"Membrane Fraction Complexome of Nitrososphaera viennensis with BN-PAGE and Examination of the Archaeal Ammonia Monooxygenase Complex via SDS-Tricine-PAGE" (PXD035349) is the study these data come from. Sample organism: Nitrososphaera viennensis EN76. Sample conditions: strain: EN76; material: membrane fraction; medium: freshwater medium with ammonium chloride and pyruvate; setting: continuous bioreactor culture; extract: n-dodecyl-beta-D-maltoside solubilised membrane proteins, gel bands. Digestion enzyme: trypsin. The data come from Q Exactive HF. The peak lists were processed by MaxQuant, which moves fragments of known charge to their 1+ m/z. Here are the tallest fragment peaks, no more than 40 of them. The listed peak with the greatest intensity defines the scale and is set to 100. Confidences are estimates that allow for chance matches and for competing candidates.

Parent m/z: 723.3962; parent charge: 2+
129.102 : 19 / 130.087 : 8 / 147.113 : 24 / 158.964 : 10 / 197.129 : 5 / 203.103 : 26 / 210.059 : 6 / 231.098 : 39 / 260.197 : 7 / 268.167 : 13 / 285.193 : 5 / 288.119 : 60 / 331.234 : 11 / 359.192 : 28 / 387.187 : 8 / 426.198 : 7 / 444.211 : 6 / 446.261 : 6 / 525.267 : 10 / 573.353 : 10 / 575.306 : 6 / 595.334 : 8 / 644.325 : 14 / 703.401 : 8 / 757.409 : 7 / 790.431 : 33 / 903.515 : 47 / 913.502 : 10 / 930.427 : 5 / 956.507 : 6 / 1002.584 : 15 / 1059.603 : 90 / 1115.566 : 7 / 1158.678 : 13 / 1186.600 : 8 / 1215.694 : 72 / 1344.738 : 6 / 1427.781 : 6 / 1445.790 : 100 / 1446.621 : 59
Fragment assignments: y1 (147.113), y2 (260.197), y3 (331.234), y4 (446.261), y5 (575.306), y6 (703.401), y7 (790.431), y8 (903.515), y9 (1002.584), y10 (1059.603), y11 (1158.678), y12 (1215.694), y13 (1344.738), b2 (231.098), b3 (288.119), b4 (387.187), b5 (444.211), b11 (1115.566), b12 (1186.600), y1-H2O (129.102), y1-NH3 (130.087), b5-H2O (426.198), b6-H2O (525.267), a2 (203.103), a4 (359.192), p (1445.790)
Match: TEGVGVLSKEDAIK (confident)
Calculated mass: 1444.7773 Da
Mass error: +0.4 ppm
Backbone bonds with an ion: 13 of 13